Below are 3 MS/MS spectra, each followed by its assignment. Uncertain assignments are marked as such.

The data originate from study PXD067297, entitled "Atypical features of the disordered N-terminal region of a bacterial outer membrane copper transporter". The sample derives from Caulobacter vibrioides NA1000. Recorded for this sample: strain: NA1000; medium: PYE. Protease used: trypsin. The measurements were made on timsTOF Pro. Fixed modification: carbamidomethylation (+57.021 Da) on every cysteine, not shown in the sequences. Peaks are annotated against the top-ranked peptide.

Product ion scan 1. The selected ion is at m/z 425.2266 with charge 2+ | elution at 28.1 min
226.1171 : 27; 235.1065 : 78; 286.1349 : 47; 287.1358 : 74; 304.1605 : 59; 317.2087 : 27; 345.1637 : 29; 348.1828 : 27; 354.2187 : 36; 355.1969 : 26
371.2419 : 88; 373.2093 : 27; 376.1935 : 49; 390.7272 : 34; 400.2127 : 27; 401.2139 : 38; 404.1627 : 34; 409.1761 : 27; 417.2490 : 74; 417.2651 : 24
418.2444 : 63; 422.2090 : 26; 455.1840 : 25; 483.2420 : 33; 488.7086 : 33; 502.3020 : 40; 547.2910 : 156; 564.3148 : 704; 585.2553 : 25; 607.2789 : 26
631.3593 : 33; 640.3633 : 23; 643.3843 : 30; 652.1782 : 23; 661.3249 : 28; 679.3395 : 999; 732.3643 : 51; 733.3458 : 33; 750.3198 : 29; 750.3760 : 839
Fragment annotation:
286.1349 → b3
287.1358 → y2-NH3
304.1605 → y2
400.2127 → y3-NH3
417.2490 → y3
547.2910 → y4-NH3
564.3148 → y4
661.3249 → y5-H2O
679.3395 → y5
732.3643 → y6-H2O
733.3458 → y6-NH3
750.3760 → y6
Peptide call: VADFLER
Estimated probability: 99%
Molecular formula: C38H60N10O12 | Matched intensity: 76%

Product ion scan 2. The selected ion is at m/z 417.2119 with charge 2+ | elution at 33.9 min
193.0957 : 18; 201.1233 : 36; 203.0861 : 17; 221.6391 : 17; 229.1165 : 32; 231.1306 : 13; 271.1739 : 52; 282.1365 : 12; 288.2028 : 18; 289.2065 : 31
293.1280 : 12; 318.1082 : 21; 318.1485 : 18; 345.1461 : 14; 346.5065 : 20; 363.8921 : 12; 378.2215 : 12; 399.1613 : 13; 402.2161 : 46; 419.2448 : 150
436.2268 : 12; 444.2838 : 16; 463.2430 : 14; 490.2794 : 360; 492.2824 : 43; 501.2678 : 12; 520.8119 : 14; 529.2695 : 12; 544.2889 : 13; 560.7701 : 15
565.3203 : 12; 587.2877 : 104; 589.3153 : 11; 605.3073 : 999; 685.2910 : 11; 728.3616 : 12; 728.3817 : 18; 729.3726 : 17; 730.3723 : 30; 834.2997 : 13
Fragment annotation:
201.1233 → a2
203.0861 → int. AM
229.1165 → b2
271.1739 → y2-NH3
288.2028 → y2
402.2161 → y3-NH3
419.2448 → y3
490.2794 → y4
605.3073 → y5
Peptide call: DLDAMLR
Estimated probability: 99%
Molecular formula: C34H60N10O12S | Matched intensity: 74%

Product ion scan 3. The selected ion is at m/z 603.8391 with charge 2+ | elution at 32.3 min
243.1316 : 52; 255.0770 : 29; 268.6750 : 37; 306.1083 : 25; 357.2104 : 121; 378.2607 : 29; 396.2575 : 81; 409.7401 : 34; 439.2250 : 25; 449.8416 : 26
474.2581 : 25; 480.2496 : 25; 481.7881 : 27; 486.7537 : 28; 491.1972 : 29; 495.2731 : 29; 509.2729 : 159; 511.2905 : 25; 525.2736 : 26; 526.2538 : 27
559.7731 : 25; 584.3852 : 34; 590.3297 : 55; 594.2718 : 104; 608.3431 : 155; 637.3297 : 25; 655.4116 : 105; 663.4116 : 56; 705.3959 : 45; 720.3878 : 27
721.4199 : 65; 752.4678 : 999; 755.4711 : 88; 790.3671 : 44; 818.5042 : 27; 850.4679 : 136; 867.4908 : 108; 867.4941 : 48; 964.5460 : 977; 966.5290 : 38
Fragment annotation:
243.1316 → b2
357.2104 → y4
396.2575 → int. PAKV
474.2581 → b9^2
509.2729 → int. PDPAK
584.3852 → y6
608.3431 → int. PDPAKV
655.4116 → y7
752.4678 → y8
850.4679 → b8
867.4941 → y9
964.5460 → y10
Peptide call: LEPDPAKVPIGA
Estimated probability: 65%
Also possible: LEPDPAKVPLGA - 30%
The I/L forms fit the peaks equally well.